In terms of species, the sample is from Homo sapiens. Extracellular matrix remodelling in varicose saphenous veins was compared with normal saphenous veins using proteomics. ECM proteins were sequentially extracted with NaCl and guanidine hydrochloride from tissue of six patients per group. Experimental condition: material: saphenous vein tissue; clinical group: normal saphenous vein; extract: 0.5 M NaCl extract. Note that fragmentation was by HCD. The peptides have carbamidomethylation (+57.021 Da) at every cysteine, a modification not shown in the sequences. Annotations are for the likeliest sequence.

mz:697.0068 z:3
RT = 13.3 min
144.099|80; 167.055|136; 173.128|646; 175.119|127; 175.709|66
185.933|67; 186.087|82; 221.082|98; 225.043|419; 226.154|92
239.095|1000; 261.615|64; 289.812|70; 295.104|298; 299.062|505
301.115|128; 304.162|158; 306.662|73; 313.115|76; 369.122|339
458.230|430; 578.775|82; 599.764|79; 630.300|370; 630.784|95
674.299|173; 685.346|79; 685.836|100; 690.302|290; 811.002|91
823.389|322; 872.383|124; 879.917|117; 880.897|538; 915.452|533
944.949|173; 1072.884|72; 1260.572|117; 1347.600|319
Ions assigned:
- y1, 175.119
- y2, 304.162
- y5, 690.302
- y7, 915.452
- y7 2+, 458.230
- y10, 1260.572
- y10 2+, 630.784
- y11, 1347.600
- y11 2+, 674.299
- y14 2+, 823.389
- y15 2+, 880.897
- y16 2+, 944.949
- y16 3+, 630.300
- y15-NH3 2+, 872.383
- b11-H2O 2+, 578.775
- a2, 173.128
- internal GQ, 186.087
- internal PK, 226.154
- internal N[Deamidated]GQ, 301.115
Leading candidate: SLKN[Deamidated]GQISSEEPKQEEER [very strong]
Modified residues: deamidation on N4 | Bonds covered: 9 of 17 | Measured neutral mass: 2087.999 Da | Order taken from the database: S1-L2, G5-I7, S9-E11, P12-K13, Q14-E16